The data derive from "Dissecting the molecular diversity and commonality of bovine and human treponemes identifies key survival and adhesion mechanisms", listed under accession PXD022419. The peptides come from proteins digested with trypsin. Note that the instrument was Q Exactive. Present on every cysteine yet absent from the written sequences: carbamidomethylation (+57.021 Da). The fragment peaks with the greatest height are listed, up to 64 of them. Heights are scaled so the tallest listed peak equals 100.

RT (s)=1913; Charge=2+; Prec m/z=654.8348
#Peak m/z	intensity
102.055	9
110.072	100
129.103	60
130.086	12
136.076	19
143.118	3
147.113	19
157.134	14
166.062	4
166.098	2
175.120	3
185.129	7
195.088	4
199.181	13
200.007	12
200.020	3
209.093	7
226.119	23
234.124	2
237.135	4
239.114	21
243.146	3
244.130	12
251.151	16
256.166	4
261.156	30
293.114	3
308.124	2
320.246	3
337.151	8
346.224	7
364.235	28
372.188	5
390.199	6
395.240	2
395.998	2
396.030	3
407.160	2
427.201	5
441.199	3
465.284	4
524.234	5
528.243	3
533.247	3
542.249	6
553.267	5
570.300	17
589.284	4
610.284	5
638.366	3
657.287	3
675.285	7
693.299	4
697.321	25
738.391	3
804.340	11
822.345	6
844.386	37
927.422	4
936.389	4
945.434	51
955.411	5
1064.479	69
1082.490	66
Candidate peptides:
#1 ILHTFSGYENK (0.99)
PTMs: none | Monoisotopic mass: 1307.6510 Da | Precursor error: +3.1 ppm | Explained intensity: 77% | Cleavages seen: 9 of 10 | Precursor neutral mass: 1307.655 Da | Specificity: one end was not made by the enzyme
Ions assigned: 102.055 immonium E | 110.072 immonium H | 129.103 y1-18 | 130.086 y1-17 | 136.076 immonium Y | 147.113 y1 | 199.181 a2 | 239.114 int(HT) | 243.146 y2-18 | 244.130 y2-17 | 251.151 int(LH) | 261.156 y2 | 293.114 int(YE) | 308.124 int(SGY) | 346.224 b3-18 | 364.235 b3 | 372.188 y3-18 | 390.199 y3 | 407.160 int(YEN) | 465.284 b4 | 553.267 y4 | 589.284 y10-18^2 | 610.284 y5 | 697.321 y6 | 738.391 b7-18 | 844.386 y7 | 927.422 y8-18 | 945.434 y8 | 1064.479 y9-18 | 1082.490 y9